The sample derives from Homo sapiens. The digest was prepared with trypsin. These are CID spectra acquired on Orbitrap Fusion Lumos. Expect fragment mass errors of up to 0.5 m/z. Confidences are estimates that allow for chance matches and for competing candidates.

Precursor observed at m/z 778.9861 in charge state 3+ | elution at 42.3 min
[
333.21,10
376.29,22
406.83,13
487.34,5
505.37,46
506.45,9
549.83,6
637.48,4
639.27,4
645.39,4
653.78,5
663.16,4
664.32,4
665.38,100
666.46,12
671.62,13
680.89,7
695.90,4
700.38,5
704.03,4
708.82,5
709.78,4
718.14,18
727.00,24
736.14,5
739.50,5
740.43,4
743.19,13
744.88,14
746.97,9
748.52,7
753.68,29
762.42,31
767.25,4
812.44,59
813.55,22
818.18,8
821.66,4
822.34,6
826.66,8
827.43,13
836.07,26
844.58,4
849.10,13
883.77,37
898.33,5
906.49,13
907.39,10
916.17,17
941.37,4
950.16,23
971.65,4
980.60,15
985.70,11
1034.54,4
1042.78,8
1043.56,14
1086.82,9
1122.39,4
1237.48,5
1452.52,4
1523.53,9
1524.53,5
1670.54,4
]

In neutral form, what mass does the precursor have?
2333.936 Da = 3 × (m/z − 1.00728).

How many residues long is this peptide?
Number of residues: 18.

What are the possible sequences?
YSDASDC(+57.02)HGEDSQAFC(+57.02)EK(+229.16)
Probability: 0.99

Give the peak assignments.
mz,ion
376.29,y1+
505.37,y2+
665.38,y3+
333.21,y3++
812.44,y4+
406.83,y4++
549.83,y7++
671.62,y9++
700.38,y10++
849.10,y12++
906.49,y13++
950.16,y14++
985.70,y15++
1042.78,y16++
1086.82,y17++
639.27,b6+
1122.39,b10+
1237.48,b11+
1452.52,b13+
727.00,b13++
1523.53,b14+
762.42,b14++
1670.54,b15+
836.07,b15++
916.17,b16++
980.60,b17++
487.34,y2-H2O+
653.78,b12-H2O++
753.68,b14-H2O++ or b14-NH3++
506.45,y2+ M+1
666.46,y3+ M+1
813.55,y4+ M+1
1524.53,b14+ M+1

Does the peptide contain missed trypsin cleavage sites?
None were missed.

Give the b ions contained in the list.
b6, b10, b11, b13, b14, b15, b16 and b17.